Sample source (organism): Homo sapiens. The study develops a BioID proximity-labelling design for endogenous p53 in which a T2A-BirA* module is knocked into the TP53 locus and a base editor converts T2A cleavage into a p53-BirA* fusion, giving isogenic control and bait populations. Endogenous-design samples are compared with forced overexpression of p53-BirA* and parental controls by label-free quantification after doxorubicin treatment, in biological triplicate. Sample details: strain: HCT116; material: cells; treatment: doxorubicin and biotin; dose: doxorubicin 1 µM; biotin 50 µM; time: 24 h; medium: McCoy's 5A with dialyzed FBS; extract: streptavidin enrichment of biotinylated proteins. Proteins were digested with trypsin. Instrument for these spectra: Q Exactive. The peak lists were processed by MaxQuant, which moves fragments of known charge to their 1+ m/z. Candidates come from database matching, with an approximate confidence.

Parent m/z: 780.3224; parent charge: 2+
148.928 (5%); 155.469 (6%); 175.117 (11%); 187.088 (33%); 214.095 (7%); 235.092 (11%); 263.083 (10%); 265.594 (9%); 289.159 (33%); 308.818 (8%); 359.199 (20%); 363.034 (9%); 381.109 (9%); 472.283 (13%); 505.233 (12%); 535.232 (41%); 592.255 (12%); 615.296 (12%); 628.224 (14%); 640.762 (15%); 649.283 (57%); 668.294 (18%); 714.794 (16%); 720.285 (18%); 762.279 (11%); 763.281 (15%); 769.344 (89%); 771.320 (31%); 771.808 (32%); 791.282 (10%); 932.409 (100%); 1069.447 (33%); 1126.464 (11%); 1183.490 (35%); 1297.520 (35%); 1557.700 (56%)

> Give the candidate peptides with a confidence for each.
* MMNGGHYTYSENR: 0.99

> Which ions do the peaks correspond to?
y(1) (175.117), a(2) (235.092), b(2) (263.083), y(2) (289.159), y(4) (505.233), y(8) 2+ (535.232), y(10) 2+ (592.255), b(6) (628.224), y(11)-NH3 2+ (640.762), y(11) 2+ (649.283), y(5) (668.294), y(12) 2+ (714.794), y(6) (769.344), p-H2O 2+ (771.320), p-NH3 2+ (771.808), b(7) (791.282), y(7) (932.409), y(8) (1069.447), y(9) (1126.464), y(10) (1183.490), y(11) (1297.520)

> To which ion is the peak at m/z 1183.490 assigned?
Peak m/z 1183.490 -> y(10): the last 10 residues (GGHYTYSENR), charge 1+.

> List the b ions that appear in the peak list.
b2, b6 and b7.

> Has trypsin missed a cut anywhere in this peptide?
No, none.